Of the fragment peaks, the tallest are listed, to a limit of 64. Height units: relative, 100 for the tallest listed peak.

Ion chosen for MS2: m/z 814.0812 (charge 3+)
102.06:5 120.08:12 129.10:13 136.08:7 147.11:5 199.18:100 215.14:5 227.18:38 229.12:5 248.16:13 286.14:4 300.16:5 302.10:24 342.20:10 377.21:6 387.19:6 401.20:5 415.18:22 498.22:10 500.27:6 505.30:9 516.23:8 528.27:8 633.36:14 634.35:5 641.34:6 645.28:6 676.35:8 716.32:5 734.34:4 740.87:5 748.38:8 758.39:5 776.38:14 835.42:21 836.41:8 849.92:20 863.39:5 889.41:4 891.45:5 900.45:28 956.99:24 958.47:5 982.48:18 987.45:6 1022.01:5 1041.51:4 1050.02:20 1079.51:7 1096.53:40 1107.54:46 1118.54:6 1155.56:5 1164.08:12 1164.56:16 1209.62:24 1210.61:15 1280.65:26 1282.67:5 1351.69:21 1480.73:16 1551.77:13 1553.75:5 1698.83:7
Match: ILDGELTFAEAALNFSDQKETK
Posterior probability: 0.99
Modifications: none
Backbone bonds with an ion: 20 of 21
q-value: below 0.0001
Protein match: PpiC-type peptidyl-prolyl cis-trans isomerase (Celly_0468, F0R9I1)
Residues: 334-355
Stretches of unproven order: G4-E5
Peaks accounted for:
102.06 5 immonium E
120.08 12 immonium F
129.10 13 y1-H2O
136.08 7 n/a
147.11 5 y1
199.18 100 a2
215.14 5 int(LT)
227.18 38 b2
229.12 5 int(LD)
248.16 13 y2
286.14 4 int(LDG)
300.16 5 int(GEL)
302.10 24 int(DGE)
342.20 10 b3
377.21 6 y3
387.19 6 n/a
401.20 5 int(GELT)
415.18 22 int(LDGE)
498.22 10 n/a
500.27 6 n/a
505.30 9 y4
516.23 8 n/a
528.27 8 b5
633.36 14 y5
634.35 5 n/a
641.34 6 b6
645.28 6 n/a
676.35 8 y12^2
716.32 5 n/a
734.34 4 n/a
740.87 5 y13^2
748.38 8 y6
758.39 5 n/a
776.38 14 y14^2
835.42 21 y7
836.41 8 n/a
849.92 20 y15^2
863.39 5 n/a
889.41 4 n/a
891.45 5 y16-H2O^2
900.45 28 y16^2
956.99 24 y17^2
958.47 5 n/a
982.48 18 y8
987.45 6 n/a
1022.01 5 n/a
1041.51 4 y19-NH3^2
1050.02 20 y19^2
1079.51 7 y9-NH3
1096.53 40 y9
1107.54 46 y20^2
1118.54 6 n/a
1155.56 5 y21-NH3^2
1164.08 12 y21^2
1164.56 16 n/a
1209.62 24 y10
1210.61 15 n/a
1280.65 26 y11
1282.67 5 n/a
1351.69 21 y12
1480.73 16 y13
1551.77 13 y14
1553.75 5 n/a
1698.83 7 y15

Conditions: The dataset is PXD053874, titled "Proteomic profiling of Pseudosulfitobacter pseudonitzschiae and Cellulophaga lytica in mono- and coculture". The study covers Cellulophaga lytica and Pseudosulfitobacter pseudonitzschiae. Recorded for this sample: material: cells from agar colonies; medium: RMAR agar (1.2% agar). The enzyme used for digestion was trypsin. The spectra come from Orbitrap Exploris 480, and fragmentation was by HCD.